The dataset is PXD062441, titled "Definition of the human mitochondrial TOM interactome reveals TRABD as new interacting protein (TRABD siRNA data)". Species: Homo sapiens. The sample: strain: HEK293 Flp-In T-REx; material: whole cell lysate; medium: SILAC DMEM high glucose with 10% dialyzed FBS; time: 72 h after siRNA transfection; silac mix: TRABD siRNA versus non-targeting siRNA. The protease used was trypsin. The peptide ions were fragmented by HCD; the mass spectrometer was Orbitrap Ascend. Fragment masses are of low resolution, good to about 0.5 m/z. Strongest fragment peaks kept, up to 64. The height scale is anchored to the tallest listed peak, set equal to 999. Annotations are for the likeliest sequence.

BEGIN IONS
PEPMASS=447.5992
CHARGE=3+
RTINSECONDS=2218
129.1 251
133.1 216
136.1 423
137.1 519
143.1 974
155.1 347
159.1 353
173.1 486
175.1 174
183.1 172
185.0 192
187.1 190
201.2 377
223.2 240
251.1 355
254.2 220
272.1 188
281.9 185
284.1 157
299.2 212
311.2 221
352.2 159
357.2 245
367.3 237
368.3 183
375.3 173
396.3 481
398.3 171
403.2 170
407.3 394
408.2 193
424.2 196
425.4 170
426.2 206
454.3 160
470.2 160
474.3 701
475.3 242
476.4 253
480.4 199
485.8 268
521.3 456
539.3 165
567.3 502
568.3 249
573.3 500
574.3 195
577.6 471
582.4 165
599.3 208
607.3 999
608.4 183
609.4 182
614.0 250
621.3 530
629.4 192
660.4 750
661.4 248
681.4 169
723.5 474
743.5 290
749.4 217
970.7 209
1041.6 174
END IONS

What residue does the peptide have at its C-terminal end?
Lysine, symbol K.

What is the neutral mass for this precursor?
A neutral mass of 1339.776 Da follows from (m/z − 1.00728) × 3.

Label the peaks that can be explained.
* 155.1 = y1+ +K(+8)
* 299.2 = y3+ +GS
* 396.3 = y4+ +P
* 607.3 = y6+ +PN
* 743.5 = y7+ +K(+8)
* 970.7 = y9+ +NL
* 485.8 = y9++
* 1041.6 = y10+ +A
* 521.3 = y10++
* 577.6 = y11++ +L
* 621.3 = y12++ +S
* 187.1 = b2+ +VS
* 137.1 = y1-H2O+
* 159.1 = a2+
* 272.1 = a3+
* 608.4 = y6+ iso1

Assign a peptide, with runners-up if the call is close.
{"VSLANLK(+8)PNPGSK(+8)": "99%"}

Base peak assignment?
Assignment for m/z 607.3: y6+, i.e. the last 6 residues (PNPGSK), charge 1+.

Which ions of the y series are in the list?
y1, y3, y4, y6, y7, y9, y10, y11 and y12.

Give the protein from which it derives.
Large ribosomal subunit protein uL15m (MRPL15, Q9P015), residues 22 to 34.

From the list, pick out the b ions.
b2.